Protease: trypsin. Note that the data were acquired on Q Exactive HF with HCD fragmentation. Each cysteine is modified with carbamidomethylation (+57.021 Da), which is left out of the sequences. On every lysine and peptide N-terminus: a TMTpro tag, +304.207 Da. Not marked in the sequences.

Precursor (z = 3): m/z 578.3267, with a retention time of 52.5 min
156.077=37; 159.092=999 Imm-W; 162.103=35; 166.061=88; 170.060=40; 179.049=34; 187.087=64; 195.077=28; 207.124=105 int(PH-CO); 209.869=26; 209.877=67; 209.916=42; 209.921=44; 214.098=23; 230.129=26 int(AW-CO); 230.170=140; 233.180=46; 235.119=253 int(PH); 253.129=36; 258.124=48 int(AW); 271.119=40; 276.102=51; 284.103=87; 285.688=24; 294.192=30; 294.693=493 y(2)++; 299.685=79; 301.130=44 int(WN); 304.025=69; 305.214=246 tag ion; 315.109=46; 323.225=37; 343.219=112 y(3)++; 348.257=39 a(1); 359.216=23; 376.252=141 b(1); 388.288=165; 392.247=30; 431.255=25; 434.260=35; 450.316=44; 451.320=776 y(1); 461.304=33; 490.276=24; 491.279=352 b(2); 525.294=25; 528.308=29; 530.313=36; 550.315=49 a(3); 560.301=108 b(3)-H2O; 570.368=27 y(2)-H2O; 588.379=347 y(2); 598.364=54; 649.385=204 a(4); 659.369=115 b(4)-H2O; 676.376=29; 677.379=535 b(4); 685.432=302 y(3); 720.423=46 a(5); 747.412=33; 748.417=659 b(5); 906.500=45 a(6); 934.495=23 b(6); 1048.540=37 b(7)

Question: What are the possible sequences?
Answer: ADSVAWNPHK
ID confidence: near certain

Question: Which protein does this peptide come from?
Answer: Cysteine sulfinic acid decarboxylase (Csad, Q64611), residues 296 to 305 (not unique: other genes encoding it, 1).

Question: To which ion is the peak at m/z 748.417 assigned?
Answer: The annotation at m/z 748.417 is b(5), which stands for the first 5 residues (ADSVA), charge 1+.

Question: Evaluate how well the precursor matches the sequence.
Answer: Calc. m/z 578.3257, error +1.7 ppm.

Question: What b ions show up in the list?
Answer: b1, b2, b4, b5, b6 and b7.